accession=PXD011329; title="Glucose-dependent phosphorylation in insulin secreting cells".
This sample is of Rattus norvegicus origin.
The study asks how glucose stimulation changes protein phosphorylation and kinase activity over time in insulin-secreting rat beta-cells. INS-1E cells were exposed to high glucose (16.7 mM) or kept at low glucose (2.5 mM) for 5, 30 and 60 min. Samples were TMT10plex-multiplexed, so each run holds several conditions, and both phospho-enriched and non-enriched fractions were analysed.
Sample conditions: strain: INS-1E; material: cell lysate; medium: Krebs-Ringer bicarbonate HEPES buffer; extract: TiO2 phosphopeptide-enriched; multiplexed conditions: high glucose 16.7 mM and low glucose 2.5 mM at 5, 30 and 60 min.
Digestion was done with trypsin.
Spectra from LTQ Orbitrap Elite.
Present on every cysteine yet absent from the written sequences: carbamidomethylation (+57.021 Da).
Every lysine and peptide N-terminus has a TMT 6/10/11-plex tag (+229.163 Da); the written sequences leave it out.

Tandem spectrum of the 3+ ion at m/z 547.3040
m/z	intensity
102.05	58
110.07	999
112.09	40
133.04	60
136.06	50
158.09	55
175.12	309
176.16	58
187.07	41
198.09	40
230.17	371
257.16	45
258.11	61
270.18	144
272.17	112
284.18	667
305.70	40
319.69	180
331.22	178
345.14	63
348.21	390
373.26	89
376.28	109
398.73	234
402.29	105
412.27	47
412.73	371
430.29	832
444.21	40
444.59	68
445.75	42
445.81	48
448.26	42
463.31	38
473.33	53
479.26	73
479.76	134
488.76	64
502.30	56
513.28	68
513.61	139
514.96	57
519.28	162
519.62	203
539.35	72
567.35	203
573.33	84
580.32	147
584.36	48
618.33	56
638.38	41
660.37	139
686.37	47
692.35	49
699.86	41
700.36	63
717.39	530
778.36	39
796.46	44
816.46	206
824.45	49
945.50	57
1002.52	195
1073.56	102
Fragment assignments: 102.05 [immonium E]; 110.07 [immonium H]; 112.09 [immonium R-17]; 158.09 [y1-17]; 175.12 [y1]; 187.07 [int GE]; 230.17 [intact tag]; 257.16 [y2-17]; 258.11 [int AGE]; 284.18 [b3^2]; 319.69 [b4^2]; 331.22 [b1]; 345.14 [int GSAE]; 348.21 [b5^2]; 373.26 [y3]; 402.29 [a2]; 412.27 [b2-18]; 412.73 [b6^2]; 430.29 [b2]; 502.30 [y4]; 539.35 [a3]; 567.35 [b3]; 573.33 [y5]; 638.38 [b4]; 660.37 [y6]; 700.36 [y7-17]; 717.39 [y7]; 816.46 [y8]; 824.45 [b6]; 945.50 [y9]; 1002.52 [y10]; 1073.56 [y11]
Proposed peptide: TVHAGEVGSAEVVR (firm)
Mods: only the fixed ones
Molecular formula: C67[13C]4H119N20[15N]O23
Precursor error: +0.6 ppm
Share of listed intensity explained: 72%
Backbone bonds with an ion: 12 of 13
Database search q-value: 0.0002
Protein match: Adenosine deaminase (Ada, Q920P6)
Protein positions: 212-225
Species: Rattus norvegicus
Observed mass: 1638.890 Da
Order taken from the database: none